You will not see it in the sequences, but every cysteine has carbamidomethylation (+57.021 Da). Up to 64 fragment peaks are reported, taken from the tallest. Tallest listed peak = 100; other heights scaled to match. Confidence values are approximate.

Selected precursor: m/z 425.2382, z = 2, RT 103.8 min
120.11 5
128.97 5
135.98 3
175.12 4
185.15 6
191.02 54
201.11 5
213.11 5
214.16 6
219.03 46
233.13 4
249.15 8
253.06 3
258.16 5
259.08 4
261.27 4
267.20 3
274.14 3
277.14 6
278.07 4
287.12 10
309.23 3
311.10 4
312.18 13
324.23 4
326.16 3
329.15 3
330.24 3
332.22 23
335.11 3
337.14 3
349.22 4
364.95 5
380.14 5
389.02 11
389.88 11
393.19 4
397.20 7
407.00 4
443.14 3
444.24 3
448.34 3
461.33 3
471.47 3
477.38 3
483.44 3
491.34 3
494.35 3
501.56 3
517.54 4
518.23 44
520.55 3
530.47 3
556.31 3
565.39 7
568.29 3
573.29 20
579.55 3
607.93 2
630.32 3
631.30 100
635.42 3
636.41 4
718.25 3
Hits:
1. AFLGQWK - 99%
Elemental formula: C42H60N10O9; Calculated mass: 848.4545 Da; Mass error: +8.7 ppm; Intensity explained: 52%; Observed mass: 848.462 Da; Residues whose order the peaks leave open: A1-F2, Q5-K7
Peak annotations:
F immonium	120.11
a2	191.02
b2-H2O	201.11
b2	219.03
b3	332.22
y3	461.33
y4	518.23
y5	631.30

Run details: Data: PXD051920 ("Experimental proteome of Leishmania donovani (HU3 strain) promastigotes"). Source organism: Leishmania donovani. Experimental condition: strain: HU3; material: promastigote cells; time: mid-logarithmic growth phase; medium: RPMI with 10% fetal bovine serum and hemin. The proteins were cleaved with trypsin. Instrument = LTQ Orbitrap Velos. Fragment masses are of low resolution, good to about 0.5 m/z.